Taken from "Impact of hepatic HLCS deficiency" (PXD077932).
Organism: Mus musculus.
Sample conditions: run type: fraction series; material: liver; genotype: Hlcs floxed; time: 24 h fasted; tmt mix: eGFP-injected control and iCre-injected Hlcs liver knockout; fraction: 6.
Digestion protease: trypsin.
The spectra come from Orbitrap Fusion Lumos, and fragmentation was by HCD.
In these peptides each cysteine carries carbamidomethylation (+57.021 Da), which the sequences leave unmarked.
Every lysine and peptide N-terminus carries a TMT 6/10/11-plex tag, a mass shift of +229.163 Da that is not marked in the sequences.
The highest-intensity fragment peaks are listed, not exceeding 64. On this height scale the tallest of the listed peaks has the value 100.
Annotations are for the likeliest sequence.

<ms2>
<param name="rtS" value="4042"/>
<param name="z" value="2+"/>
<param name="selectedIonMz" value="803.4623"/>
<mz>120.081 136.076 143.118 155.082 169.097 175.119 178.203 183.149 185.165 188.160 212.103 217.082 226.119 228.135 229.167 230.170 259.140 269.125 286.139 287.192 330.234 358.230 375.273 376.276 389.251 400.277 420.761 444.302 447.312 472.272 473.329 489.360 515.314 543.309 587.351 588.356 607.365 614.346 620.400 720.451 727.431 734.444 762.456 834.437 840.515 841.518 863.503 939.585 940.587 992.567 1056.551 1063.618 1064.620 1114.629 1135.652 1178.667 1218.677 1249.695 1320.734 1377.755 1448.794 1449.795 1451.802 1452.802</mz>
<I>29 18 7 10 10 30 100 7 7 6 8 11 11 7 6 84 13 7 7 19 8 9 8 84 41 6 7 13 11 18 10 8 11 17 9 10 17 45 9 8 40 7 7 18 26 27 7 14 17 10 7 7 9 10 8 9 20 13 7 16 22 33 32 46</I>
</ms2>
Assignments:
| m/z | ion |
|---|---|
| 175.119 | y1+ |
| 389.251 | y3+ |
| 1063.618 | y9+ |
| 287.192 | b1+ |
| 358.230 | b2+ |
| 472.272 | b3+ |
| 543.309 | b4+ |
| 614.346 | b5+ |
| 727.431 | b6+ |
| 840.515 | b7+ |
| 939.585 | b8+ |
| 259.140 | y2-NH3+ |
| 330.234 | a2+ |
| 515.314 | a4+ |
| 136.076 | imm(Y) |
| 230.170 | tag ion |
| 841.518 | b7+ isotope |
| 1064.620 | y9+ isotope |
Suggested sequence: GANAALLVYDITR - firm
Mods: only the fixed ones | Formula: C69[13C]4H121N18[15N]O21 | Theoretical neutral mass: 1604.9089 Da | Explained intensity: 38% | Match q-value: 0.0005 | Protein: Ras-related protein Rab-17 (Rab17, P35292) | Residues: 90-102 | Organism: Mus musculus | Precursor neutral mass: 1604.910 Da | Residues whose order the peaks leave open: Y9-D10, I11-T12